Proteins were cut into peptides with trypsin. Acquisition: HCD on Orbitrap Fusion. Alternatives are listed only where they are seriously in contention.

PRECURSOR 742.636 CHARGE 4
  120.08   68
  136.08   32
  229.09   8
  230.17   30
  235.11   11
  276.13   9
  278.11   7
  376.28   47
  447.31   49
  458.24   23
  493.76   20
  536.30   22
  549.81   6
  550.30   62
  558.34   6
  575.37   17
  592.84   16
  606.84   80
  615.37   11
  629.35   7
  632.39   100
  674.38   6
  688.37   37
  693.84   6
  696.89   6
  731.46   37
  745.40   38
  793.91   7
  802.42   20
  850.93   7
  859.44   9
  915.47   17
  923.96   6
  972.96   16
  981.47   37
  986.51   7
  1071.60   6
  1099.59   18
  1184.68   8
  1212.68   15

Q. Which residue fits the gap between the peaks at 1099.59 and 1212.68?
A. The spacing of 113.09 matches leucine or isoleucine (L/I), whose residue mass is 113.08.

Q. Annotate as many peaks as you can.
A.
y(1) +K[+229.1629] 376.28
y(2) +A 447.31
y(3) +Q 575.37
y(4) +G 632.39
y(5) +V 731.46
b(6) 915.47
b(6)^2 458.24
b(7) +A 986.51
b(7)^2 493.76
b(8) +I 1099.59
b(8)^2 550.30
b(9) +I 1212.68
b(9)^2 606.84
b(10)^2 +Y 688.37
b(11)^2 +N 745.40
b(12)^2 +N 802.42
b(13)^2 +N 859.44
b(14)^2 +E 923.96
b(15)^2 +D 981.47
y(3)-17 558.34
y(4)-17 615.37
b(12)-17^2 793.91
b(13)-17^2 850.93
b(15)-17^2 972.96
a(8) 1071.60
a(9) 1184.68
NN internal 229.09
FQ internal 276.13
YN internal 278.11
imm F 120.08
imm Y 136.08
intact tag 230.17

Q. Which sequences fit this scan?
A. [+229.1629]-TSRPEN[+0.9840]AIIYNNNEDFQVGQAK[+229.1629]
Estimated probability: 95%
Competing matches: -

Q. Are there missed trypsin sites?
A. None.

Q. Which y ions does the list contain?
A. y1, y2, y3, y4 and y5.

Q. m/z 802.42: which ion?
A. The peak at m/z 802.42 comes from b(12)^2, that is, the first 12 residues (TSRPENAIIYNN), charge 2+.

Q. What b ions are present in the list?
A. b6, b7, b8, b9, b10, b11, b12, b13, b14 and b15.